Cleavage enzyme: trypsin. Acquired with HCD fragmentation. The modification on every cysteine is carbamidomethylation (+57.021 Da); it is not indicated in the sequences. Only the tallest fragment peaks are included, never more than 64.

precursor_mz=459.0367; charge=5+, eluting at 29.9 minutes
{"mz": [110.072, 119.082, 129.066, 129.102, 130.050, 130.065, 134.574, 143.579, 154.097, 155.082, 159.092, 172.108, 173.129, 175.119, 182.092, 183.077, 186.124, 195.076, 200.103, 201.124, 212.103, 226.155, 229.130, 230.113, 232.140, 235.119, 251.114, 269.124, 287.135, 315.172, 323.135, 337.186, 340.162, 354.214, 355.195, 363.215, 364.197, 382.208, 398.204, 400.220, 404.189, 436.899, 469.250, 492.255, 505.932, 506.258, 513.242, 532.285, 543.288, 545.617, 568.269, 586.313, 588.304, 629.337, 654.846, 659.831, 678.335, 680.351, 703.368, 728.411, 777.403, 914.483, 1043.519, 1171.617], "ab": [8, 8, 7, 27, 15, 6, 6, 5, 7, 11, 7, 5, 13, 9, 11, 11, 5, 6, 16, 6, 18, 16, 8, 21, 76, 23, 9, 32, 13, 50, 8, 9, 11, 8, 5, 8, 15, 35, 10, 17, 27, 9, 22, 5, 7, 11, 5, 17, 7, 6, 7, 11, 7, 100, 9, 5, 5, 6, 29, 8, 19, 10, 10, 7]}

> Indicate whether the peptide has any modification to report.
No, there is none to report.

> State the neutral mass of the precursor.
2290.147 Da = 5 × (m/z − 1.00728).

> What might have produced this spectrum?
QASLEGATQPHKEWVPKGDGR
Match probability: 0.99

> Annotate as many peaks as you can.
629.34 y6+, 232.14 y2+, 315.17 y6++, 382.21 b4-H2O+, 269.12 b3-H2O+, 703.37 y12++, 404.19 y4+, 235.12 int(PH), 469.25 y12+++, 230.11 int(TQ), 777.40 int(PHKEWV), 212.10 int(TQ-H2O), 400.22 b4+, 532.29 y5+, 200.10 b2+, 226.16 int(PK), 173.13 int(SL-CO), 287.14 b3+, 182.09 b2-H2O+, 586.31 y10++, 183.08 b2-NH3+, 914.48 y8+, 1043.52 y9+, 398.20 int(ATQP), 175.12 y1+, 654.85 y11++, 436.90 y11+++, 110.07 immonium H, 363.22 int(PHK), 728.41 y7+, 1171.62 y10+, 159.09 immonium W, 588.30 y16+++, 129.07 int(GA), 568.27 b6-H2O+, 201.12 int(SL), 545.62 y14+++, 492.26 int(PHKE), 172.11 a2+, 186.12 int(KG), 678.34 int(PHKEW)

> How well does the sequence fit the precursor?
Taking 459.0364 as the calculated m/z, the error equals +0.7 ppm.

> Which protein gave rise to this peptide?
Omega-hydroxyceramide transacylase (PNPLA1, Q8N8W4), residues 301 to 321.

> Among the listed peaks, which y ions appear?
y1, y2, y4, y5, y6, y7, y8, y9, y10, y11, y12, y14 and y16.

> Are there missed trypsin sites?
It contains 2, located after K12 and K17.